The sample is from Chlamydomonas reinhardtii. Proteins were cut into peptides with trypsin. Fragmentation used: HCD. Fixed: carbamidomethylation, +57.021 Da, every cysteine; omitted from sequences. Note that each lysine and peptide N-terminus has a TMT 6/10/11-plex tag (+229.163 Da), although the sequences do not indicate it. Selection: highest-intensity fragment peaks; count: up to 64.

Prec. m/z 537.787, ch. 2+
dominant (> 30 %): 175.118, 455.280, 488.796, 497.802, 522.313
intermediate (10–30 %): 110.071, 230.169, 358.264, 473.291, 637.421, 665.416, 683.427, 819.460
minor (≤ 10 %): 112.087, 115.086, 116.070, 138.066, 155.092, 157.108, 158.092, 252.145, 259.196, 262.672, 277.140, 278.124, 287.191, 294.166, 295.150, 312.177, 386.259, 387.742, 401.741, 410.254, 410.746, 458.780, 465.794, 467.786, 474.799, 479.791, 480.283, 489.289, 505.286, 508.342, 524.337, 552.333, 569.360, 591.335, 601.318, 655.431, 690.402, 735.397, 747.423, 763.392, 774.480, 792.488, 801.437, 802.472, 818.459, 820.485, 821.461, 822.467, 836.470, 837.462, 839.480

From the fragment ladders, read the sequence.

Taking the precursor at m/z 537.787 with its charge of 2+, we get a neutral mass of 1073.559 Da.

Reading the y ions from the C-terminus, with water plus a proton (19.018) as the start:
y1 175.118: +156.100 = R
y2 312.177: +137.059 = H
y4 522.313: +210.136 = maybe L/I + P; order not shown
From the final y ion to the whole peptide (MH+): 552.25 = maybe C(+57.02) + Y, after taking off the terminal +229.16; order not shown

b series, N-terminal end first, starting from the mass of a proton (1.007):
b1 287.191: +286.184 = G with the terminal +229.16
b2 386.259: +99.068 = V
b 763.392: +377.133 = residues left unassigned
Going from the last b ion to the whole peptide (MH+ minus water): 293.16 = maybe H + R; order not shown

From b 386.259, y 522.313 and the neutral mass: 167.00 = S(+79.97)

From these steps alone: GVS(+79.97)<gap 210.136>HR.

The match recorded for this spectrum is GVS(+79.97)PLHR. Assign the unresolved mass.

- PL: calculated 210.137, observed 210.136
Its calculated mass is 1073.559 Da, and the precursor gives 1073.559.

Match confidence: firm
Labelled peaks:
488.796  precursor-H3PO4^2
455.280  b3-H3PO4
175.118  y1
522.313  y4
110.071  immonium H
665.416  b5-H3PO4
230.169  intact tag
358.264  a2
552.333  b4-H3PO4
287.191  b1
312.177  y2
386.259  b2
295.150  y2-NH3
112.087  immonium R-NH3
158.092  y1-NH3
802.472  b6-H3PO4
157.108  y1-H2O
735.397  a5
591.335  y5-H3PO4
505.286  y4-NH3
763.392  b5
401.741  b6-H3PO4^2
294.166  y2-H2O
690.402  y6-H3PO4
259.196  a1